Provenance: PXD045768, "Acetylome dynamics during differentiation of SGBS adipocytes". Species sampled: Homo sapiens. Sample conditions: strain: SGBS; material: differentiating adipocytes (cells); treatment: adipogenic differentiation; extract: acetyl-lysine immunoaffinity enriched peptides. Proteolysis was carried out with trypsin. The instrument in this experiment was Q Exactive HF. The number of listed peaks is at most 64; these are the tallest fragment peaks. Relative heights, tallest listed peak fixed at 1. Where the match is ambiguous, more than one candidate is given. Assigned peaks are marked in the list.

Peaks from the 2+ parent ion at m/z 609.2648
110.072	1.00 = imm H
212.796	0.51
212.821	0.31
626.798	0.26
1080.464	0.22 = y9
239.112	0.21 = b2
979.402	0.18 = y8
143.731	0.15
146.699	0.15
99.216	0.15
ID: HTEEGC[+57.0215]LSER
Estimated confidence: 60%
Measured neutral mass: 1216.515 Da